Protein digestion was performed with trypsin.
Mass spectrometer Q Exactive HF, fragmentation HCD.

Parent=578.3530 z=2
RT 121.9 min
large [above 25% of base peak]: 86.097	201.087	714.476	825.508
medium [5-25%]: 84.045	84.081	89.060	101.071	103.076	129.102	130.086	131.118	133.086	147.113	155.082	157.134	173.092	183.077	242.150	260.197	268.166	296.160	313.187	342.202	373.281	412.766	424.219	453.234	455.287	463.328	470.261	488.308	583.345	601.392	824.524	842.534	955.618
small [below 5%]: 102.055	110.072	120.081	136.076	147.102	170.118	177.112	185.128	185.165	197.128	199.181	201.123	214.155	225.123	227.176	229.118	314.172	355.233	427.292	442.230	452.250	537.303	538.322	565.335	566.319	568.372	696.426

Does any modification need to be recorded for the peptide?
No.

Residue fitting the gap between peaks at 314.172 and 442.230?
gap=128.058; residue=glutamine (Q); residue mass=128.059

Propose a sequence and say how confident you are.
EAIQLLDLLK
Match probability: 0.99
Alternative assignments: n/a

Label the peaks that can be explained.
84.045 imm E-H2O; 84.081 imm K-NH3; 86.097 imm L/I; 101.071 imm Q; 102.055 a1; 129.102 y1-H2O; 130.086 y1-NH3; 147.113 y1; 157.134 int(AI-CO); 173.092 a2; 183.077 b2-H2O; 185.128 int(AI); 199.181 int(LL-CO); 201.087 b2; 201.123 int(LD-CO); 214.155 int(IQ-CO); 227.176 int(LL); 229.118 int(LD); 242.150 int(IQ); 260.197 y2; 296.160 b3-H2O; 313.187 int(AIQ); 314.172 b3; 342.202 int(LLD); 355.233 int(IQL); 373.281 y3; 412.766 y7-H2O^2; 424.219 b4-H2O; 442.230 b4; 455.287 int(LLDL); 470.261 int(QLLD); 488.308 y4; 537.303 b5-H2O; 601.392 y5; 714.476 y6; 824.524 y7-H2O; 825.508 y7-NH3; 842.534 y7; 955.618 y8